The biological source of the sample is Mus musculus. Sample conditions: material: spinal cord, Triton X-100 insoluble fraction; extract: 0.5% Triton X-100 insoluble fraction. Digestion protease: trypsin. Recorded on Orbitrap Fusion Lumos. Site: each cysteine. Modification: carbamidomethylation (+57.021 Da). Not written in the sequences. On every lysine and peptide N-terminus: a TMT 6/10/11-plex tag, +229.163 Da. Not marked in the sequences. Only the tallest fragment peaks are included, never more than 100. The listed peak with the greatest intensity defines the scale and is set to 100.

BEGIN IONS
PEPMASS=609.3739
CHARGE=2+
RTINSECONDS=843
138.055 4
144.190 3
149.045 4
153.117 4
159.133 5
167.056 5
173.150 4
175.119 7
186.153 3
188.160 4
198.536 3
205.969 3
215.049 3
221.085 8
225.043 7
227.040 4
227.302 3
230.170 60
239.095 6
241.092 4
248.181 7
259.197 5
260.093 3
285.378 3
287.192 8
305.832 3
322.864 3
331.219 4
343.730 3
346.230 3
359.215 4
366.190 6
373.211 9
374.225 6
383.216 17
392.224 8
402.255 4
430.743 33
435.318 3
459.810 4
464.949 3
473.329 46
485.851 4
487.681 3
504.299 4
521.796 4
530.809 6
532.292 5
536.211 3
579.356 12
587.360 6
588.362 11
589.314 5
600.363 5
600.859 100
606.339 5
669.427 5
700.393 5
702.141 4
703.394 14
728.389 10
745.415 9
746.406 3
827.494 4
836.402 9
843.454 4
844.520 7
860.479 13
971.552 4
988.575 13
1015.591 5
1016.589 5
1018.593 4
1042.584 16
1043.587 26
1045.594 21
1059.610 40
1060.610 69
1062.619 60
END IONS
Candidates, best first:
1. GSGTGRPK, highly likely, 90%
Elemental formula: C46[13C]8H94N14[15N]2O15
Calculated monoisotopic mass: 1216.7294 Da
Error: +3.2 ppm
Cleavages seen: 5 of 7
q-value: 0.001
Protein: Methyl-CpG-binding protein 2 (Mecp2, Q9Z2D6)
Precursor neutral mass: 1216.733 Da
Order not fixed by the main ion series: G3-T4, P7-K8
Peak labels: p-NH3++ (600.859); cleaved tag (230.170); y2 (473.329); b6-NH3 (728.389); b6++ (373.211); b6 (745.415); b1 (287.192); y6 (844.520); b2 (374.225); b5 (589.314); b4 (532.292); p-H2O++ (600.363); a1 (259.197); y4-NH3 (669.427); y6-NH3 (827.494); a4 (504.299); y4++ (343.730); a2 (346.230)